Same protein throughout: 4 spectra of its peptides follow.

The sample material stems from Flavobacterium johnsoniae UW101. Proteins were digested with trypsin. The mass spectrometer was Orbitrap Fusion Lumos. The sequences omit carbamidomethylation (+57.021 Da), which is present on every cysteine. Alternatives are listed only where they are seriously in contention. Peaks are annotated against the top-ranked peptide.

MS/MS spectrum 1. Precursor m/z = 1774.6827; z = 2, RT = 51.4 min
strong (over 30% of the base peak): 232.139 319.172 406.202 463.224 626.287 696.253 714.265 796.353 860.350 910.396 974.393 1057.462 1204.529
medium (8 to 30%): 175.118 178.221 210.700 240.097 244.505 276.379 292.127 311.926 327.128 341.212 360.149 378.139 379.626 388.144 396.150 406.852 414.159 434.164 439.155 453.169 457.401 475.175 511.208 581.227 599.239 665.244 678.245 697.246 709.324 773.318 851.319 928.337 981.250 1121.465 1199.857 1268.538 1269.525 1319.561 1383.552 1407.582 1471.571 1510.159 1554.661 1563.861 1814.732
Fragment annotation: 175.12 [y1+], 232.14 [y2+], 240.10 [b2+], 292.13 [internal FSG], 319.17 [y3+], 327.13 [b3+], 360.15 [internal QSSG], 388.14 [internal SGQD], 396.15 [b4-H2O+], 406.20 [y4+], 414.16 [b4+], 453.17 [b5-H2O+], 463.22 [y5+], 581.23 [b6-H2O+], 599.24 [b6+], 626.29 [y6+], 696.25 [b7-H2O+], 697.25 [b7-NH3+], 709.32 [y7-CH4SO+], 714.27 [b7+], 773.32 [y7+], 796.35 [y8-CH4SO+], 860.35 [y8+], 910.40 [y9-CH4SO+], 974.39 [y9+], 1057.46 [y10-CH4SO+], 1121.47 [y10+], 1204.53 [y11-CH4SO+], 1268.54 [y11+], 1319.56 [y12-CH4SO+], 1383.55 [y12+]
ID: [Gln->pyro-Glu]-QQSSGQDFSGFGGGDFSGSDFSDFFNSM[Oxidation]YGSSGR
Certainty: 99%

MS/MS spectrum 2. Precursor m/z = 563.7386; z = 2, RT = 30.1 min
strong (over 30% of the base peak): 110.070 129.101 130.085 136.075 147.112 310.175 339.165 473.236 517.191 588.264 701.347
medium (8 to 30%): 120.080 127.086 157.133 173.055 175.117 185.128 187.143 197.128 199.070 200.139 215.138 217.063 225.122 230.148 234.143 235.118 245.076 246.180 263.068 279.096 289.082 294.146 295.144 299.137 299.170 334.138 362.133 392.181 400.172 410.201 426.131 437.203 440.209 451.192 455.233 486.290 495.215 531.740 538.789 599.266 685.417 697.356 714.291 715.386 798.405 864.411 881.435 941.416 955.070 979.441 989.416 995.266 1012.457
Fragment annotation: 129.10 [y1-H2O+], 130.09 [y1-NH3+], 136.08 [imm Y], 147.11 [y1+], 199.07 [b2-CH4SO+], 263.07 [b2+], 310.18 [y2+], 362.13 [b3-CH4SO+], 392.18 [internal DYI], 426.13 [b3+], 473.24 [y3+], 531.74 [prec-CH4SO++], 588.26 [y4+], 701.35 [y5+], 864.41 [y6+], 979.44 [y7+]
ID: M[Oxidation]DYIDYYK
Certainty: 99%

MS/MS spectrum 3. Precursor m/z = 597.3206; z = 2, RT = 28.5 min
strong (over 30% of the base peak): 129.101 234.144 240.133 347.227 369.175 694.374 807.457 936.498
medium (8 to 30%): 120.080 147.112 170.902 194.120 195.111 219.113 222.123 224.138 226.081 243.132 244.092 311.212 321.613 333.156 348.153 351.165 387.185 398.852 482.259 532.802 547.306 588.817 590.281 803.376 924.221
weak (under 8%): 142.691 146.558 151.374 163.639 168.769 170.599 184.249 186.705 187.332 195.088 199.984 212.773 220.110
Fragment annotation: 120.08 [imm F], 129.10 [y1-H2O+], 147.11 [y1+], 219.11 [internal FA], 234.14 [y2+], 240.13 [b2-H2O+], 243.13 [internal EL], 347.23 [y3+], 348.15 [internal FAE], 369.18 [b3-H2O+], 387.19 [b3+], 482.26 [b4-H2O+], 532.80 [y9++], 547.31 [y5+], 694.37 [y6+], 807.46 [y7+], 936.50 [y8+]
ID: EKELFAELSK
Certainty: 99%

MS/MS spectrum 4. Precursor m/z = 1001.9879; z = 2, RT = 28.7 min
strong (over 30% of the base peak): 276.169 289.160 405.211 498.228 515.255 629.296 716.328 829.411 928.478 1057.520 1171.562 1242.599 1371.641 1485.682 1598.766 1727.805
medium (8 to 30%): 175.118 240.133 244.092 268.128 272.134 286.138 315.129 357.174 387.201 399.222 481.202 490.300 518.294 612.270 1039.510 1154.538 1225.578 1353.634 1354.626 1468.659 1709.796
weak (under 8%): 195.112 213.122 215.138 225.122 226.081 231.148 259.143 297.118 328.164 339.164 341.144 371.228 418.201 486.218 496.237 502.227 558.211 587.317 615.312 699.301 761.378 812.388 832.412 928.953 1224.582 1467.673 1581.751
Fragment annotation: 175.12 [y1+], 226.08 [internal NE-H2O], 244.09 [internal NE], 259.14 [b2-NH3+], 272.13 [y2-NH3+], 276.17 [b2+], 289.16 [y2+], 297.12 [internal NEA-H2O], 315.13 [internal NEA], 339.16 [internal EIN-H2O], 341.14 [internal NPE], 357.17 [internal EIN], 371.23 [internal KEI], 387.20 [b3-H2O+], 405.21 [b3+], 418.20 [y3+], 486.22 [internal EINE], 490.30 [a4+], 498.23 [y4-NH3+], 515.26 [y4+], 518.29 [b4+], 612.27 [y5-NH3+], 615.31 [b5-NH3+], 629.30 [y5+], 699.30 [y6-NH3+], 716.33 [y6+], 761.38 [b6+], 812.39 [y7-NH3+], 829.41 [y7+], 832.41 [b7+], 928.48 [y8+], 1039.51 [y9-H2O+], 1057.52 [y9+], 1154.54 [y10-NH3+], 1171.56 [y10+], 1224.58 [y11-H2O+], 1225.58 [y11-NH3+], 1242.60 [y11+], 1353.63 [y12-H2O+], 1354.63 [y12-NH3+], 1371.64 [y12+], 1467.67 [y13-H2O+], 1468.66 [y13-NH3+], 1485.68 [y13+], 1581.75 [y14-NH3+], 1598.77 [y14+], 1709.80 [y15-H2O+], 1727.81 [y15+]
ID: FKEINEANEVLSNPENR
Certainty: 99%

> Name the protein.
Chaperone DnaJ domain protein (Fjoh_2374, A5FHB1).

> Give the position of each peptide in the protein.
MDYIDYYK (1-8), FKEINEANEVLSNPENR (47-63), QQSSGQDFSGFGGGDFSGSDFSDFFNSMYGSSGR (94-127), EKELFAELSK (292-301).

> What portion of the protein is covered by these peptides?
Residue count: 69 covered of 306 total (23%).